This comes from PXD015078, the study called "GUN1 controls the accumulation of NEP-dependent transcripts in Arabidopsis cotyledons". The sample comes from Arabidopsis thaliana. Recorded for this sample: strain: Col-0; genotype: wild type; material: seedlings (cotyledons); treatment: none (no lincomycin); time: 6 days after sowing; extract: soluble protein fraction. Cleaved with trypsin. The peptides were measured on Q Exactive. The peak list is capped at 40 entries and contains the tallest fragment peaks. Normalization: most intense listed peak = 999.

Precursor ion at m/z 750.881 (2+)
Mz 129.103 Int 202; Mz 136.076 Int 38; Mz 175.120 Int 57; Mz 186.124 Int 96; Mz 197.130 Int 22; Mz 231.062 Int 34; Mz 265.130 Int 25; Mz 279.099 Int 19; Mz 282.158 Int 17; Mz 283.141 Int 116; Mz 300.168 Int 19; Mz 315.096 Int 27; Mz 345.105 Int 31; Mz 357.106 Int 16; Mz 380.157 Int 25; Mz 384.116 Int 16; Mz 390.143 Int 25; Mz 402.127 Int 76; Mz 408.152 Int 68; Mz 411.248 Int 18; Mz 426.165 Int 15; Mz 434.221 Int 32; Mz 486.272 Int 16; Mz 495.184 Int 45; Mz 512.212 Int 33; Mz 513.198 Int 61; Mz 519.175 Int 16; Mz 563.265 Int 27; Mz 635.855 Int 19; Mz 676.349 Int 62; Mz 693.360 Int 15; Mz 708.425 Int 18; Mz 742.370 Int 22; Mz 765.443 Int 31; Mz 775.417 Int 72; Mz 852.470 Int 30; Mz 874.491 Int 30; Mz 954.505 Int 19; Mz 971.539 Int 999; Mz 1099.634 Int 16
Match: DDNGKPVVLEC(cam)VR (near certain)
Elemental formula: C62H105N19O22S
Calculated monoisotopic mass: 1499.7402 Da
Matched intensity: 70%
Cleavages seen: 11 of 12
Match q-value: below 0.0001
Neutral mass: 1499.747 Da
Order not shown by the fragments: C11-V12
Identified fragments: 175.12 is y1 +R, 434.22 is y3 +C(cam)V, 563.27 is y4 +E, 676.35 is y5 +L, 775.42 is y6 +V, 874.49 is y7 +V, 971.54 is y8 +P, 486.27 is y8^2+, 1099.63 is y9 +K, 635.86 is y11^2+ +NG, 693.36 is y12^2+ +D, 231.06 is b2 +DD, 345.11 is b3 +N, 402.13 is b4 +G, 954.51 is y8-NH3, 384.12 is b4-H2O, 512.21 is b5-H2O, 513.20 is b5-NH3, 742.37 is precursor-NH3^2+, 186.12 is int(GK), 197.13 is int(PV), 300.17 is int(NGK)